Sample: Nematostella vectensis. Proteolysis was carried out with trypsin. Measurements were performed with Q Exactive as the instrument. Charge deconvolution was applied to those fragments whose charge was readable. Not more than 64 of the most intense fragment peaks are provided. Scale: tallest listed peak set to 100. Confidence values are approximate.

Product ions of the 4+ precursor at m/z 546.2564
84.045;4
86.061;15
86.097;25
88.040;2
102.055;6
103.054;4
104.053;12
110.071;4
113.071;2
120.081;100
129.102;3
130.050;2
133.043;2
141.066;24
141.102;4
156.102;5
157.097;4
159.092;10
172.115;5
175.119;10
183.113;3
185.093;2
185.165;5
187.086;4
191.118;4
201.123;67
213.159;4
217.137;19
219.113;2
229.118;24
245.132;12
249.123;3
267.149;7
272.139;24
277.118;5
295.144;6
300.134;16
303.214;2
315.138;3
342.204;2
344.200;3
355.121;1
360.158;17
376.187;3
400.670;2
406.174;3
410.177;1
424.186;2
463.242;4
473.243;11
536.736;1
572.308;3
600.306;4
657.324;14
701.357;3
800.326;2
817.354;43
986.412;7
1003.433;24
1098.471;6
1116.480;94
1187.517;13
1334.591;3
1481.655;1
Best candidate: DIMLVEFFAP(ox)WC(cam)GHC(cam)KR
P(correct): 0.95
Next best: DIMLVEFFAPW(ox)C(cam)GHC(cam)KR (prob. 0.05)
Mods: oxidation on P10, carbamidomethylation on C12 and carbamidomethylation on C15 | Elemental formula: C98H144N26O25S3 | Calculated mass: 2180.9958 Da | Mass error: +0.3 ppm | Matched intensity: 88% | Cleavages seen: 15 of 16 | Source protein: Protein disulfide-isomerase (NEMVEDRAFT_v1g218982, A7SXD7) | Protein's organism: Nematostella vectensis | Measured neutral mass: 2180.996 Da | Order not fixed by the main ion series: D1-I2
Annotation (first sequence):
84.045;4 "Imm-E-18"
86.061;15 "n/a"
86.097;25 "Imm-L/I"
88.040;2 "a1"
102.055;6 "Imm-E"
103.054;4 "n/a"
104.053;12 "Imm-M"
110.071;4 "Imm-H"
113.071;2 "n/a"
120.081;100 "Imm-F"
129.102;3 "n/a"
130.050;2 "n/a"
133.043;2 "Imm-C(cam)"
141.066;24 "n/a"
141.102;4 "n/a"
156.102;5 "n/a"
157.097;4 "int(AP(ox)-28)"
159.092;10 "Imm-W"
172.115;5 "n/a"
175.119;10 "y1"
183.113;3 "n/a"
185.093;2 "int(AP(ox))"
185.165;5 "int(LV-28)"
187.086;4 "n/a"
191.118;4 "int(FA-28)"
201.123;67 "a2"
213.159;4 "int(LV)"
217.137;19 "int(IM-28)"
219.113;2 "int(FA)"
229.118;24 "b2"
245.132;12 "int(IM)"
249.123;3 "int(EF-28)"
267.149;7 "int(FF-28)"
272.139;24 "int(P(ox)W-28)"
277.118;5 "int(EF)"
295.144;6 "int(FF)"
300.134;16 "int(P(ox)W)"
303.214;2 "y2"
315.138;3 "n/a"
342.204;2 "int(LVE)"
344.200;3 "int(MLV)"
355.121;1 "int(C(cam)GH)"
360.158;17 "b3"
376.187;3 "int(VEF)"
400.670;2 "y6-17(2+)"
406.174;3 "int(EFF-18)"
410.177;1 "n/a"
424.186;2 "int(EFF)"
463.242;4 "y3"
473.243;11 "b4"
536.736;1 "n/a"
572.308;3 "b5"
600.306;4 "y4"
657.324;14 "y5"
701.357;3 "b6"
800.326;2 "y6-17"
817.354;43 "y6"
986.412;7 "y7-17"
1003.433;24 "y7"
1098.471;6 "n/a"
1116.480;94 "y8"
1187.517;13 "y9"
1334.591;3 "y10"
1481.655;1 "y11"